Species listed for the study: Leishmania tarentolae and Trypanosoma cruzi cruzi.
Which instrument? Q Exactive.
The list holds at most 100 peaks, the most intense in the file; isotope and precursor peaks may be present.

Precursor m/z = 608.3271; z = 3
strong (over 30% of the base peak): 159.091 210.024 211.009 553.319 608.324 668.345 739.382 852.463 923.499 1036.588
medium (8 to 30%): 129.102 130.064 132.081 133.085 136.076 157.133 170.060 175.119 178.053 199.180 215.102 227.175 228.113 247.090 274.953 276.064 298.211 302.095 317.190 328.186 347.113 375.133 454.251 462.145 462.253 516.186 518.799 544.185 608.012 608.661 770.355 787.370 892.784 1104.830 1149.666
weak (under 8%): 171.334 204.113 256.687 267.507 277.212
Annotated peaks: 159.091 = imm(W); 175.119 = y1; 199.180 = internal-LL-CO; 215.102 = internal-DV; 227.175 = internal-LL; 276.064 = internal-C[Carbamidomethyl]D; 298.211 = internal-LLA; 317.190 = y3; 328.186 = internal-DVL; 347.113 = b2; 375.133 = internal-C[Carbamidomethyl]DV; 454.251 = y4; 462.145 = b3; 462.253 = y9(2+); 518.799 = y10(2+); 553.319 = y5; 608.324 = precursor(3+); 608.661 = precursor(3+) 13C; 668.345 = y6; 739.382 = y7; 787.370 = b6; 852.463 = y8; 923.499 = y9; 1036.588 = y10; 1149.666 = y11
Peptide call: WC[Carbamidomethyl]DVLLLALADVHAAR [high]
Chemical formula: C82H131N23O22S
Calculated mass: 1821.9560 Da
Precursor mass error: +1.9 ppm
Explained intensity: 68%
Stretches of unproven order: W1-C2, V4-L5